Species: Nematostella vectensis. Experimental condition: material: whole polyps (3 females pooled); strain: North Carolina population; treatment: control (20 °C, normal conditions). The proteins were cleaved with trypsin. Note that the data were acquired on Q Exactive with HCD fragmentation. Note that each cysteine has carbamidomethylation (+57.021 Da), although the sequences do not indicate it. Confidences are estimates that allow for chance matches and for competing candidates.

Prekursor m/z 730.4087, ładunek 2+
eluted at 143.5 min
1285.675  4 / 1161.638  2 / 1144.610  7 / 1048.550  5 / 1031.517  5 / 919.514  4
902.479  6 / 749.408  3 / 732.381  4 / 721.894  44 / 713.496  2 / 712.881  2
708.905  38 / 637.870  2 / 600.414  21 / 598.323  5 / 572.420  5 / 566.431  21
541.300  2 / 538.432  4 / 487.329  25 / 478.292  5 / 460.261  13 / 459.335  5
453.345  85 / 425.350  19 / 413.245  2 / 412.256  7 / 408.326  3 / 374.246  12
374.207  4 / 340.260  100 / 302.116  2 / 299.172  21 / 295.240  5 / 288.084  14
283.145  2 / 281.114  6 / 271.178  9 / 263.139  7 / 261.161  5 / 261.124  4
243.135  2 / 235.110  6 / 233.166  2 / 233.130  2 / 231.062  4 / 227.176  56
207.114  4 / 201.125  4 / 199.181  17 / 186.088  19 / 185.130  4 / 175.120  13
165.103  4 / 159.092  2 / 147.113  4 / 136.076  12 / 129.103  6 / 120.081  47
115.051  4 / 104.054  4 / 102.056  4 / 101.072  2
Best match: [+43.0058]-AAILEGLAAEFRR
How sure: likely
Precursor neutral mass: 1458.803 Da
Marked peaks: y1+ +R 175.120 | y3+ +FR 478.292 | y6+ +AAE 749.408 | y8+ +GL 919.514 | y8++ 460.261 | y9+ +E 1048.550 | y10+ +L 1161.638 | y11++ +I 637.870 | b1+ +[+43.0058]-A 115.051 | b2+ +A 186.088 | b3+ +I 299.172 | b4+ +L 412.256 | b5+ +E 541.300 | b6+ +G 598.323 | y6-NH3+ 732.381 | y8-NH3+ 902.479 | y10-NH3+ 1144.610 | a3+ 271.178 | prec-NH3++ 721.894 | E immonium 102.056 | F immonium 120.081